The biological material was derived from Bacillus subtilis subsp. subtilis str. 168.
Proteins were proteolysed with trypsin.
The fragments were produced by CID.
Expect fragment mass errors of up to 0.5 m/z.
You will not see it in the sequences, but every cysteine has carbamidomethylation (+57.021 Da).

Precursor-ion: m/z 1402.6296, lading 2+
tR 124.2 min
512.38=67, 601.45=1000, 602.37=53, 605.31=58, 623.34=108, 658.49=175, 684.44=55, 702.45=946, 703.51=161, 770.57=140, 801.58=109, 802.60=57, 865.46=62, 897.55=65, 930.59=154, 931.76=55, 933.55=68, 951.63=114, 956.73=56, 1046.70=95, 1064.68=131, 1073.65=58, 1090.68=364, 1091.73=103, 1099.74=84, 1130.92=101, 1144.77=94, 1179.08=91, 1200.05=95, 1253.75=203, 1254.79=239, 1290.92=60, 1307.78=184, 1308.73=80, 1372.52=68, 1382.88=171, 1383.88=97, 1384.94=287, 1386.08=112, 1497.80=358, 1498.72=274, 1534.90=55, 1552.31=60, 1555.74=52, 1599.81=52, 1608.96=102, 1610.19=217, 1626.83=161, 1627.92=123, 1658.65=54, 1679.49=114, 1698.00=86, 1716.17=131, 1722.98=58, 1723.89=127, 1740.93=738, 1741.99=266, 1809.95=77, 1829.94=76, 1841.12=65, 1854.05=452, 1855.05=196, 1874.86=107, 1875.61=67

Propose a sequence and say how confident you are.
SLEESLEYLNEDEYCEVTPESIR
Match confidence: 99%

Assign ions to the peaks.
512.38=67 [none], 601.45=1000 [y5], 602.37=53 [y5 iso1], 605.31=58 [none], 623.34=108 [none], 658.49=175 [none], 684.44=55 [y6-H2O], 702.45=946 [y6], 703.51=161 [y6 iso1], 770.57=140 [b7-H2O], 801.58=109 [y7], 802.60=57 [y7 iso1], 865.46=62 [none], 897.55=65 [none], 930.59=154 [y8], 931.76=55 [y8 iso1], 933.55=68 [b8-H2O], 951.63=114 [b8], 956.73=56 [none], 1046.70=95 [b9-H2O], 1064.68=131 [b9], 1073.65=58 [none], 1090.68=364 [y9], 1091.73=103 [y9 iso1], 1099.74=84 [none], 1130.92=101 [none], 1144.77=94 [none], 1179.08=91 [none], 1200.05=95 [none], 1253.75=203 [y10], 1254.79=239 [none], 1290.92=60 [none], 1307.78=184 [b11], 1308.73=80 [b11 iso1], 1372.52=68 [none], 1382.88=171 [y11], 1383.88=97 [y11 iso1], 1384.94=287 [none], 1386.08=112 [none], 1497.80=358 [y12], 1498.72=274 [y12 iso1], 1534.90=55 [b13-NH3], 1552.31=60 [none], 1555.74=52 [none], 1599.81=52 [none], 1608.96=102 [none], 1610.19=217 [none], 1626.83=161 [y13], 1627.92=123 [y13 iso1], 1658.65=54 [none], 1679.49=114 [none], 1698.00=86 [none], 1716.17=131 [none], 1722.98=58 [y14-H2O], 1723.89=127 [y14-NH3], 1740.93=738 [y14], 1741.99=266 [y14 iso1], 1809.95=77 [none], 1829.94=76 [none], 1841.12=65 [none], 1854.05=452 [y15], 1855.05=196 [y15 iso1], 1874.86=107 [b15], 1875.61=67 [none]

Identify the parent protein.
Large ribosomal subunit assembly factor BipA (bipA, O07631), residues 566 to 588.

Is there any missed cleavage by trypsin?
It has none.